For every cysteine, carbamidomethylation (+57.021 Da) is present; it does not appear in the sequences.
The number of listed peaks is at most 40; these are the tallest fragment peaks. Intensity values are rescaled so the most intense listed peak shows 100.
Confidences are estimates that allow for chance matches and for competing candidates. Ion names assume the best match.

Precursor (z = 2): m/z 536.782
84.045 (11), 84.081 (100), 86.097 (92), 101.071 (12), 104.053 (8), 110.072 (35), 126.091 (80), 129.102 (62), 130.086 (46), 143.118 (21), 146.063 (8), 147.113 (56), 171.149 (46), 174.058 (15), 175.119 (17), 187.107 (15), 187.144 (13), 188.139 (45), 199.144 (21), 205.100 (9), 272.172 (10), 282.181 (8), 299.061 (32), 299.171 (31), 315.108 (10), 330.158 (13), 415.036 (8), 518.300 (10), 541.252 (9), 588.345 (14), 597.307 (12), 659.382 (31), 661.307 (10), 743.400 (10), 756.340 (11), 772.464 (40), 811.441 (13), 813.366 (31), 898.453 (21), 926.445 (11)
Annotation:
immonium Q-NH3: 84.045
immonium K-NH3: 84.081
immonium L/I: 86.097
immonium Q: 101.071
immonium M: 104.053
y1-H2O+: 129.102
y1-NH3+: 130.086
a1+: 146.063
y1+: 147.113
b1+: 174.058
internal-QGL: 299.171
b2+: 330.158
b4+: 541.252
y7+: 743.400
b6+: 756.340
b7+: 813.366
a8+: 898.453
b8+: 926.445
ID: [+42.0106]-MRPNSQGLK (prob. 99%)
Protein match: Delta(14)-sterol reductase TM7SF2 (TM7SF2, A0A671TLM8)

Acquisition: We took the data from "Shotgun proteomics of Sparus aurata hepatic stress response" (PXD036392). The biological source of the sample is Sparus aurata. Digestion was done with trypsin. The instrument used was Q Exactive.